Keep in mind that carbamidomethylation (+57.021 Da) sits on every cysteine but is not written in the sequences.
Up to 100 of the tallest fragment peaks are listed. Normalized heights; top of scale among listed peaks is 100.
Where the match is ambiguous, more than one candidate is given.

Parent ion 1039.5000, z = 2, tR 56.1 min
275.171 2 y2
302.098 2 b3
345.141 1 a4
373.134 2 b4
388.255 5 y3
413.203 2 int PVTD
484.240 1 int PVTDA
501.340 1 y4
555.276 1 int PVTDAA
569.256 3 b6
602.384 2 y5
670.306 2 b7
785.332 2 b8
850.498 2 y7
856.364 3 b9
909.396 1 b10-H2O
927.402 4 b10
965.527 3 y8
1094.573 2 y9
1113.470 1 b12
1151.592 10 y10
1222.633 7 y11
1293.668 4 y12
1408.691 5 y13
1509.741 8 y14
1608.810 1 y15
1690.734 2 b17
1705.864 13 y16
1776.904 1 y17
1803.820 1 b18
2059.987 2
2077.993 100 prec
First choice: GEDAPVTDAAGEDTFTIIQK
Confidence: near certain, 99%
Other candidates: none in contention
Modifications: none | Chemical formula: C89H140N22O35 | Error: +0.1 ppm | Matched intensity: 99% | Bond coverage: 15 of 19 | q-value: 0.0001 | Neutral mass: 2076.985 Da | Order not fixed by the main ion series: G1-D3, T14-F15, Q19-K20

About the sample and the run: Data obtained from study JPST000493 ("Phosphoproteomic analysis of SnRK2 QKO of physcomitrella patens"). Sample details: organism: Physcomitrella patens. The digesting enzyme was trypsin. MS instrument: TripleTOF 5600.